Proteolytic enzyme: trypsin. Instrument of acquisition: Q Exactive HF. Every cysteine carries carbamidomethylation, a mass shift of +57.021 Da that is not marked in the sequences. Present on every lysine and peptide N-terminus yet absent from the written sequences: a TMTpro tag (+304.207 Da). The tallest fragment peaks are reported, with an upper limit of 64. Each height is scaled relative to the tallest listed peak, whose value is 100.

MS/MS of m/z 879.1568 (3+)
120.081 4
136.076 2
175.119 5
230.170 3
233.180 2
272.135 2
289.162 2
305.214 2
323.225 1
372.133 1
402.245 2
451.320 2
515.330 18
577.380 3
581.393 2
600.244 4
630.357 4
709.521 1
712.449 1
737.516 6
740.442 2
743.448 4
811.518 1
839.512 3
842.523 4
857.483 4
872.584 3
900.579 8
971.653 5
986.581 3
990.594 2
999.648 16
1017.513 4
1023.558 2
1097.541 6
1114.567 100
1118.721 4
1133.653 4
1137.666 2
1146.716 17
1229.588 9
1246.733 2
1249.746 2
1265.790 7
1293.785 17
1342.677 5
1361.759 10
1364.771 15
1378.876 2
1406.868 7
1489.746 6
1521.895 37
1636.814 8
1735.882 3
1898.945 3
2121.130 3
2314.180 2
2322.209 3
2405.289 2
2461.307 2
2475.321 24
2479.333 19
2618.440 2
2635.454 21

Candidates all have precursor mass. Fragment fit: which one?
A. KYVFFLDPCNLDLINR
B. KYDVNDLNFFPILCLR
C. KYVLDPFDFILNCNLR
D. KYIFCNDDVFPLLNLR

Answer: A
Looking at matched b and y ions, we get 23 for A, 6 for B, 9 for C and 9 for D.

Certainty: 0.99
Assignments: 175.119 = y1, 289.162 = y2, 402.245 = y3, 515.330 = y4, 630.357 = y5, 743.448 = y6, 857.483 = y7, 1017.513 = y8, 1114.567 = y9, 1229.588 = y10, 1342.677 = y11, 1489.746 = y12, 1636.814 = y13, 1735.882 = y14, 1898.945 = y15, 737.516 = b1, 900.579 = b2, 999.648 = b3, 1146.716 = b4, 1293.785 = b5, 1406.868 = b6, 1521.895 = b7, 2121.130 = b12, 272.135 = y2-NH3, 1097.541 = y9-NH3, 709.521 = a1, 872.584 = a2, 971.653 = a3, 1118.721 = a4, 1265.790 = a5, 1378.876 = a6, 2635.454 = prec, 372.133 = int(PCN), 600.244 = int(PCNLD), 120.081 = F immonium, 136.076 = Y immonium, 305.214 = cleaved tag